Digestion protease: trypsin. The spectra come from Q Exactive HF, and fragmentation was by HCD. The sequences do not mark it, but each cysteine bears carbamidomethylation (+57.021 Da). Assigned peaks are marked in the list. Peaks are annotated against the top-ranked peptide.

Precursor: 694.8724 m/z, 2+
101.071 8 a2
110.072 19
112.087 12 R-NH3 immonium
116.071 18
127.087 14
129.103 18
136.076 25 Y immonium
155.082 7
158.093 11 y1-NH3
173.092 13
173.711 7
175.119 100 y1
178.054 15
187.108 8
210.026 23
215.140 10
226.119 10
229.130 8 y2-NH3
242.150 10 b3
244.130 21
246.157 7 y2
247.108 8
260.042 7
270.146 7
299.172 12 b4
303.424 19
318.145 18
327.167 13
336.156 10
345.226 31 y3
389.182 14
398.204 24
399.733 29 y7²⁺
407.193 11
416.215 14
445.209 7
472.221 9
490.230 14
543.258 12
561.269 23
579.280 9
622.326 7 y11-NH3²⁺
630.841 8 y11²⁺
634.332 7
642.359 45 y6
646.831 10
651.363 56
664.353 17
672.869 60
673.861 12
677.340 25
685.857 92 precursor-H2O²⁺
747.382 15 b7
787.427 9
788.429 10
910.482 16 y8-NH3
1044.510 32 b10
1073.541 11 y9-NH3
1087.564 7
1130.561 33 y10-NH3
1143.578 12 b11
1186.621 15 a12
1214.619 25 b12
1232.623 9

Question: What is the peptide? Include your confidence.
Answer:
* GAIGYERPAEVAR [99%]

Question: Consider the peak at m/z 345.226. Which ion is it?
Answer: The peak at m/z 345.226 is assigned to y3, which represents the last 3 residues (VAR), charge 1+.